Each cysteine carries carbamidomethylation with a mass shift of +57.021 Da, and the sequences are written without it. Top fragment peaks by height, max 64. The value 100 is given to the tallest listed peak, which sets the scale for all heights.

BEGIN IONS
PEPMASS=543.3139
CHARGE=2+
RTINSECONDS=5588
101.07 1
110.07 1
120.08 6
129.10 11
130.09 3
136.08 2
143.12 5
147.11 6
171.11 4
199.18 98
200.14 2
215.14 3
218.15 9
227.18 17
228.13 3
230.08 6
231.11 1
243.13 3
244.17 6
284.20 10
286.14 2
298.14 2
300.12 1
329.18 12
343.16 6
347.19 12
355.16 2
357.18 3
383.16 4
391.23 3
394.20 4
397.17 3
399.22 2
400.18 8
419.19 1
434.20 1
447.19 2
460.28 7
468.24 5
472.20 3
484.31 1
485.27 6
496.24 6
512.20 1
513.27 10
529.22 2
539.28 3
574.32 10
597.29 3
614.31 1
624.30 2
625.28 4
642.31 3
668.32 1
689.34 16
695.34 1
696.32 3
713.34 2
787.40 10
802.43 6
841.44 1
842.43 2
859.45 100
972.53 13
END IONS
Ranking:
1. IIGIDNIEAK	99%
Modifications: none
Backbone bonds with an ion: 9 of 9
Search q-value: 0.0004
Observed mass: 1084.613 Da
Residues whose order the peaks leave open: none
Labelled peaks: 859.45 [y8]; 199.18 [a2]; 227.18 [b2]; 689.34 [y6]; 972.53 [y9]; 347.19 [y3]; 329.18 [y3-H2O]; 129.10 [y1-H2O]; 574.32 [y5]; 284.20 [b3]; 218.15 [y2]; 400.18 [int(GIDN)]; 460.28 [y4]; 147.11 [y1]; 343.16 [int(IDN)]; 230.08 [int(DN)]; 802.43 [y7]; 143.12 [int(IG-CO)]; 171.11 [int(IG)]; 215.14 [int(IE-CO)]; 228.13 [int(NI)]; 130.09 [y1-NH3]; 472.20 [int(DNIE)]; 243.13 [int(IE)]; 357.18 [int(NIE)]; 842.43 [y8-NH3]; 286.14 [int(GID)]; 399.22 [int(IGID)]; 200.14 [y2-H2O]; 841.44 [y8-H2O]

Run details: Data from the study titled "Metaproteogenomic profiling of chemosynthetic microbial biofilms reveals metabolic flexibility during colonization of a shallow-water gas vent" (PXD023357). Recorded for this sample: organism: microbial mat metagenome (Epsilon- and Gammaproteobacteria); material: filamentous microbial biofilm; setting: shallow-water marine gas vent, about 3 m depth; extract: total protein, Laemmli buffer and urea, in-gel trypsin digest; method: label-free nanoLC-MS/MS, C18, Q Exactive HF, data-dependent acquisition. The digestion used trypsin.